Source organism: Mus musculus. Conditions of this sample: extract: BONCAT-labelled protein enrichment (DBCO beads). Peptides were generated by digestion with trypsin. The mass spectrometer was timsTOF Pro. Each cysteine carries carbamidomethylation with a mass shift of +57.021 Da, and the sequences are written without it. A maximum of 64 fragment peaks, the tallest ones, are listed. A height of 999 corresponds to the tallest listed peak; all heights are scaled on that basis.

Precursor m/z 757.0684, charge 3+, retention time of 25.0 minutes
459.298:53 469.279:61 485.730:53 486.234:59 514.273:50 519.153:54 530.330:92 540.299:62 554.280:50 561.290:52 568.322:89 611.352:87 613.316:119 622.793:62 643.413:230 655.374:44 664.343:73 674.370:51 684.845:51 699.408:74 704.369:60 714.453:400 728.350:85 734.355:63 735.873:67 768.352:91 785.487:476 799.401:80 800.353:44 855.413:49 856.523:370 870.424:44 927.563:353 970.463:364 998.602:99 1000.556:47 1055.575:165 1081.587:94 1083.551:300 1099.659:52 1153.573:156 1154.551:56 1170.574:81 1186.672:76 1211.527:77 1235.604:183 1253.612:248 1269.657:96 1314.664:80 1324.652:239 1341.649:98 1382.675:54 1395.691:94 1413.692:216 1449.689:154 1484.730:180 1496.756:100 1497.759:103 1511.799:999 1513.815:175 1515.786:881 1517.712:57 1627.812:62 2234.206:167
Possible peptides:
* VERDIGEGNLSTAAAAALAAAAVK | 90%
Molecular formula: C96H165N29O34
Precursor error: -10.6 ppm
Backbone bonds with an ion: 12 of 23
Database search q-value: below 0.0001
Source protein: SWI/SNF complex subunit SMARCC2 (Smarcc2, Q6PDG5)
Taxon: Mus musculus
Measured neutral mass: 2268.183 Da
Residues whose order the peaks leave open: V1-E7, G8-N9, A20-K24
Fragment ions:
459.298: y5
485.730: b9²⁺
486.234: b9²⁺ M+1
530.330: y6
643.413: y7
714.453: y8
734.355: b15-NH3²⁺
785.487: y9
799.401: b7
856.523: y10
927.563: y11
970.463: b9
998.602: y12
1083.551: b10
1099.659: y13
1170.574: b11
1186.672: y14
1253.612: b12-H2O
1324.652: b13-H2O
1395.691: b14-H2O
1413.692: b14
1484.730: b15